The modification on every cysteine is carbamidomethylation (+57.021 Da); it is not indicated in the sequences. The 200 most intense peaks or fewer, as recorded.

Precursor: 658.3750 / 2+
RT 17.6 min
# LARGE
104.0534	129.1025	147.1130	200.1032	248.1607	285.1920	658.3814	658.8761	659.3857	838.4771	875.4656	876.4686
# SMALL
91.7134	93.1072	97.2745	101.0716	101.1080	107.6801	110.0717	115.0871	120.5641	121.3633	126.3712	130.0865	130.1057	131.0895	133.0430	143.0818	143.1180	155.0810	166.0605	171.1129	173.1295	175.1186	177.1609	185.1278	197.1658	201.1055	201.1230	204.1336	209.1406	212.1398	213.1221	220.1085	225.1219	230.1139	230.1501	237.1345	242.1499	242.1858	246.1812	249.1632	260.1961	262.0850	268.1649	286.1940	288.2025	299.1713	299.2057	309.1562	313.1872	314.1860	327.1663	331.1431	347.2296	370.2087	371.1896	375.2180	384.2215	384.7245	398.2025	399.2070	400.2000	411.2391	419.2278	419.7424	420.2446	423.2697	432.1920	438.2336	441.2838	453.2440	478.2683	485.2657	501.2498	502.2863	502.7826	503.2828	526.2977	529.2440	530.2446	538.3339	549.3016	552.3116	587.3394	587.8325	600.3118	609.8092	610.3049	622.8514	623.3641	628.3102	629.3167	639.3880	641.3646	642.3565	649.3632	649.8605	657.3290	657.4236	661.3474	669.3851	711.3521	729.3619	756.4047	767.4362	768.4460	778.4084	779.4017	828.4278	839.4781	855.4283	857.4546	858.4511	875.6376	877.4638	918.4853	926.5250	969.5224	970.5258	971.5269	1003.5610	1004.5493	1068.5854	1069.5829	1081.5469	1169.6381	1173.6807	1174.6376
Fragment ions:
m/z 129.1025: y(1)-H2O
m/z 875.4656: y(8)
m/z 200.1032: b(3)
m/z 248.1607: y(2)
m/z 285.1920: a(4)
m/z 876.4686: y(8) iso1
m/z 147.1130: y(1)
m/z 104.0534: immonium M
m/z 838.4771: b(9)
m/z 143.0818: b(2)
m/z 313.1872: b(4)
m/z 398.2025: internal PTQA
m/z 529.2440: internal PTQAM
m/z 628.3102: internal PTQAMV
m/z 1003.5610: y(9)
m/z 969.5224: b(10)
m/z 130.0865: y(1)-NH3
m/z 327.1663: internal PTQ
m/z 839.4781: b(9) iso1
m/z 347.2296: y(3)
m/z 143.1180: internal GL-CO
m/z 115.0871: a(2)
m/z 230.1501: y(2)-H2O
m/z 502.2863: y(9)^2
m/z 970.5258: b(10) iso1
m/z 384.2215: b(8)^2
m/z 478.2683: y(4)
m/z 242.1858: internal LK
m/z 1068.5854: b(11)
m/z 130.1057: y(1)-H2O iso1
m/z 767.4362: b(8)
m/z 778.4084: y(7)
m/z 1069.5829: b(11) iso1
m/z 242.1499: internal AGL
m/z 286.1940: a(4) iso1
m/z 249.1632: y(2) iso1
m/z 857.4546: y(8)-H2O
m/z 622.8514: y(12)^2
m/z 309.1562: internal PTQ-H2O
m/z 419.7424: b(9)^2
m/z 101.0716: immonium Q
m/z 858.4511: y(8)-H2O iso1
m/z 201.1055: b(3) iso1
m/z 530.2446: internal PTQAM iso1
m/z 629.3167: internal PTQAMV iso1
m/z 171.1129: internal GL
m/z 201.1230: internal VT
m/z 438.2336: y(8)^2
m/z 649.3632: precursor-H2O^2
m/z 549.3016: y(5)
m/z 587.3394: y(11)^2
m/z 101.1080: immonium K
m/z 1173.6807: y(11)
m/z 538.3339: b(6)
m/z 971.5269: b(10) iso2
m/z 649.8605: precursor-H2O^2 iso1
m/z 399.2070: internal PTQA iso1
m/z 384.7245: b(8)^2 iso1
m/z 299.2057: internal GLK
m/z 420.2446: b(9)^2 iso1
m/z 768.4460: b(8) iso1
m/z 441.2838: b(5)
m/z 423.2697: b(5)-H2O
m/z 485.2657: b(10)^2
m/z 375.2180: b(8)-H2O^2
m/z 1169.6381: b(12)
m/z 639.3880: b(7)
m/z 331.1431: internal QAM
m/z 230.1139: internal TQ
m/z 432.1920: internal TQAM
m/z 173.1295: internal VT-CO
m/z 131.0895: y(1)-NH3 iso1
Rank 1: AAGLKPTQAMVTK
Probability: 99%
Lower-ranked matches: none
Formula: C57H102N16O17S | Precursor mass error: +1.9 ppm | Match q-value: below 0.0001 | Order not shown by the fragments: none

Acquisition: Proteolytic enzyme: trypsin. The method of fragmentation was HCD.